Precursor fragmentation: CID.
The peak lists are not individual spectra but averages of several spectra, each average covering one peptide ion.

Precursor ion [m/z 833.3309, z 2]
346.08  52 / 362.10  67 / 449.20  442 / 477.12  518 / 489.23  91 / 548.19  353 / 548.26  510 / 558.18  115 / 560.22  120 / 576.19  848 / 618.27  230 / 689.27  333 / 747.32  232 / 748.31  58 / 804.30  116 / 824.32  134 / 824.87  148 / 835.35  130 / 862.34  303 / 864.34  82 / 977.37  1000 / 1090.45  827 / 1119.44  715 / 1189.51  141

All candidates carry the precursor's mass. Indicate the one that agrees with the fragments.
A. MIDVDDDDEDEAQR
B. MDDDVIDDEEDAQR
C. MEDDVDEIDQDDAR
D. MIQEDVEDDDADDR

B - MDDDVIDDEEDAQR. b and y ion matches: 6 for A, 12 for B, 0 for C and 0 for D.

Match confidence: 0.99
Fragment assignments:
int DDD	346.08
b3	362.10
b4	477.12
y4	489.23
a5	548.19
b5-H2O	558.18
b5	576.19
y5	618.27
b6	689.27
y6	747.32
y6 isotope	748.31
b7	804.30
prec-H2O^2+	824.32
y7	862.34
y8	977.37
y9	1090.45
y10	1189.51